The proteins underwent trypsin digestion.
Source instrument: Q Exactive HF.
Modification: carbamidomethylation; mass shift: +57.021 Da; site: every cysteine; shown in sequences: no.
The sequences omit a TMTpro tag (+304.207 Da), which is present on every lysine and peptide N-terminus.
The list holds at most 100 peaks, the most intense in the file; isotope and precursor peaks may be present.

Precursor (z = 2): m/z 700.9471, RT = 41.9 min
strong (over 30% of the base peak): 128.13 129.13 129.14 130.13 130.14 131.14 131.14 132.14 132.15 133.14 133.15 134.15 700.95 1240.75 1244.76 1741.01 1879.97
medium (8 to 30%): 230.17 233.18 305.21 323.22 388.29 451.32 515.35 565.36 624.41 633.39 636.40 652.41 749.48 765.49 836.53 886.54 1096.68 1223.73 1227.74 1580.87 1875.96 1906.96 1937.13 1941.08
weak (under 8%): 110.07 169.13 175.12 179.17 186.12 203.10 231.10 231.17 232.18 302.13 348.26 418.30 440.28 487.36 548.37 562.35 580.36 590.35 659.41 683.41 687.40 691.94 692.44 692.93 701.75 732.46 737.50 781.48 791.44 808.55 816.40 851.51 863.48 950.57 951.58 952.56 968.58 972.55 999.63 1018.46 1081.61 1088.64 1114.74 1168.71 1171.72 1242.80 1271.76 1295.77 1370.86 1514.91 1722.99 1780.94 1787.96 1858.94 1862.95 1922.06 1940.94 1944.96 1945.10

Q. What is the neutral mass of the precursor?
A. The m/z less the proton mass (1.00728), all multiplied by 2, is 1399.880 Da.

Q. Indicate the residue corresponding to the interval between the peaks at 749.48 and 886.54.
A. The match is histidine (H): gap 137.06, residue mass 137.06.

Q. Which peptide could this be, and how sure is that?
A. PLHLANK 99%

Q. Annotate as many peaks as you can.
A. immonium H = 110.07, reporter = 128.13, reporter = 129.13, reporter = 129.14, reporter = 130.13, reporter = 130.14, reporter = 131.14, reporter = 131.14, reporter = 132.14, reporter = 132.15, reporter = 133.14, reporter = 133.15, reporter = 134.15, tag ion = 305.21, y1+ = 451.32, a2+ = 487.36, b2+ = 515.35, y2+ = 565.36, a3+ = 624.41, y3+ = 636.40, b3+ = 652.41, precursor-H2O++ = 691.94, precursor-NH3++ = 692.44, precursor++ = 700.95, y4-NH3+ = 732.46, a4+ = 737.50, y4+ = 749.48, b4+ = 765.49, b5+ = 836.53, y5+ = 886.54, b6+ = 950.57, y6+ = 999.63

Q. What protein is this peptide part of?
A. Protein disulfide-isomerase A3 (Pdia3, P11598), residues 208 to 214.

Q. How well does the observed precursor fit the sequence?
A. By calculation the m/z is 700.9471, which means an error of 0.0 ppm.